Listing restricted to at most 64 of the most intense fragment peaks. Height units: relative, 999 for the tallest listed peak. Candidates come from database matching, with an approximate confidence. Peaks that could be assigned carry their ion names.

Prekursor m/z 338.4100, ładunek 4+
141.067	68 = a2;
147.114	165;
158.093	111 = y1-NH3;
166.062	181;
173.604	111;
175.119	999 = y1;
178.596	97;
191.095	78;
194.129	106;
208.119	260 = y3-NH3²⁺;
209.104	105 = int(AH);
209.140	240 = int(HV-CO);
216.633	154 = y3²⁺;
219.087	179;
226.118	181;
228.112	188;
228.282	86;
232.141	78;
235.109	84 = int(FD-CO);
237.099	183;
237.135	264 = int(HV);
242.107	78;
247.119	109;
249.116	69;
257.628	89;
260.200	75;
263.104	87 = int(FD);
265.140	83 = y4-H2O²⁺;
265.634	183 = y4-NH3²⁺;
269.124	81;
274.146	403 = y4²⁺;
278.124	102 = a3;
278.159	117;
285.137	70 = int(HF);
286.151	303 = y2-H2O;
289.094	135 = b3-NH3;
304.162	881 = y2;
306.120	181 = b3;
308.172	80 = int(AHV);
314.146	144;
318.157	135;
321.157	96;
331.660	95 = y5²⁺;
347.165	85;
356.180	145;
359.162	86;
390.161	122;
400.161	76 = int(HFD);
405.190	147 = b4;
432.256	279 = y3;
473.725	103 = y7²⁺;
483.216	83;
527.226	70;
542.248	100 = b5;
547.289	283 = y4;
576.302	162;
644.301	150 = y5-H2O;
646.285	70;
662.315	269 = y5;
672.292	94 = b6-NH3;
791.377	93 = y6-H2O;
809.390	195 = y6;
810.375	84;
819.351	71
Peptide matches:
1) N[-17.0265]AHVHFDDKER - 0.70
Precursor neutral mass: 1349.611 Da

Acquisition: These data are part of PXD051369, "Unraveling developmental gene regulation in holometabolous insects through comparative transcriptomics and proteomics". The biological material was derived from Bombyx mori. Sample conditions: material: whole animal; time: egg, freshly laid (white); stage: egg. The protease here was trypsin. Instrument: Orbitrap Exploris 480; fragmentation: HCD.